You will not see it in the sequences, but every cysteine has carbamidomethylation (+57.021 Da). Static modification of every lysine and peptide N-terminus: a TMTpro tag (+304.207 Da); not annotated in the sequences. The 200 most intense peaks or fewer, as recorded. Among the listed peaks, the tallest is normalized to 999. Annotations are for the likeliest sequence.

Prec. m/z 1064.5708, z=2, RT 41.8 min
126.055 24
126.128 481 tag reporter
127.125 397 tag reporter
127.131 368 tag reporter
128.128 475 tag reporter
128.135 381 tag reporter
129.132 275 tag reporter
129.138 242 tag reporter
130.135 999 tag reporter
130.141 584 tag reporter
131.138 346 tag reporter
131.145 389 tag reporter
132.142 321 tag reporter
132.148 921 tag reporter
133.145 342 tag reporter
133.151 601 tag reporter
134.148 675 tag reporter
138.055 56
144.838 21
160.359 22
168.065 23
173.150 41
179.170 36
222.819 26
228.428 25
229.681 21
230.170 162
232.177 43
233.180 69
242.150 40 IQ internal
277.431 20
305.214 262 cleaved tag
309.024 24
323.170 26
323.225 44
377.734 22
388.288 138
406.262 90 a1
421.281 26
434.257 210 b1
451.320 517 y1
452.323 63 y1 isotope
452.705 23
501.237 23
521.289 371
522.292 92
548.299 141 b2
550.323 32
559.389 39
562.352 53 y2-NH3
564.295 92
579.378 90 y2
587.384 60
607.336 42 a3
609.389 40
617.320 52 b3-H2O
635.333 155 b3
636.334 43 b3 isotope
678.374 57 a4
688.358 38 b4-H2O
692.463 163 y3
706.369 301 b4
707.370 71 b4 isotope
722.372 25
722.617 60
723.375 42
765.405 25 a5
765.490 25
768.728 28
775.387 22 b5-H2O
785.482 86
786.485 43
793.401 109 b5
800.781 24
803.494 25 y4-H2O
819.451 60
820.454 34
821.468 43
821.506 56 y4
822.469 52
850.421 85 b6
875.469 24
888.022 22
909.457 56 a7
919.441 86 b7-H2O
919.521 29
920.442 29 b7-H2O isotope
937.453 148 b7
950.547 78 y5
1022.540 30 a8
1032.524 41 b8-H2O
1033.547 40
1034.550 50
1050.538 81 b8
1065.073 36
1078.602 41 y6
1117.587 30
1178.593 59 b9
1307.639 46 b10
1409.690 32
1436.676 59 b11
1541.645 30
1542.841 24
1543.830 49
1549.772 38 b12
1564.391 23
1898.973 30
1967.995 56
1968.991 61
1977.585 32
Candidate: ENSASGSIQEELQK, probability 99%
Mods: only the fixed ones | Elemental formula: C77[13C]14H152N20[15N]4O33 | Precursor mass error: -1.6 ppm | Explained intensity: 81% | Cleavages seen: 13 of 13 | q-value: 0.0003

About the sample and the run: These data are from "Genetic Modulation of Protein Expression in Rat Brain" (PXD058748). The sample was prepared from Rattus norvegicus. The sample: material: whole brain. Protease used: trypsin. The measurements used Orbitrap Fusion as the mass spectrometer and HCD for fragmentation.